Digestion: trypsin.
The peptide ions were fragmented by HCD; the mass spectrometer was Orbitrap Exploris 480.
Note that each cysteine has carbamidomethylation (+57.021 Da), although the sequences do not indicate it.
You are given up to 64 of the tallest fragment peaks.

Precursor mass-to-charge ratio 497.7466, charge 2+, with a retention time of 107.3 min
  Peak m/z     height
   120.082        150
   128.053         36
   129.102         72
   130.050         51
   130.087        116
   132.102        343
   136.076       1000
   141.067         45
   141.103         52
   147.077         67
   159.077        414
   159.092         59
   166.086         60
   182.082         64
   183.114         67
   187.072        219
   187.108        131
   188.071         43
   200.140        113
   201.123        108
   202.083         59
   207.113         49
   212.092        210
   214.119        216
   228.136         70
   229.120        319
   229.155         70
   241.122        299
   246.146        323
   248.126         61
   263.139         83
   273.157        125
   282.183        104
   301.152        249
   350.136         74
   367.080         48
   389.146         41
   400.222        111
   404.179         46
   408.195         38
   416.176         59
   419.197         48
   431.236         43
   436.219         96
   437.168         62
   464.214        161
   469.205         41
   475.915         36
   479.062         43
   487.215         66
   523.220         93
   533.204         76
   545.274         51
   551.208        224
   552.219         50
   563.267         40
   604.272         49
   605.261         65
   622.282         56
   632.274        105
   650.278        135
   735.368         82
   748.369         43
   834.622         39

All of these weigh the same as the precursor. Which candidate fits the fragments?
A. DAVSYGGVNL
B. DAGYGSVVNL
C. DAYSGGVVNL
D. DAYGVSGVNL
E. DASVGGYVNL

Option C. How many b and y ions match? 4 for A, 5 for B, 7 for C, 5 for D and 5 for E.

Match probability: 99%
Peak identities: y1 (132.102); immonium Y (136.076); a2 (159.077); b2 (187.072); int. SGG (202.083); int. VN (214.119); y2-18 (228.136); y2-17 (229.120); y2 (246.146); int. SGGV (301.152); b3 (350.136); b4 (437.168); a6 (523.220); b6-18 (533.204); b6 (551.208); a7 (622.282); b7-18 (632.274); b7 (650.278)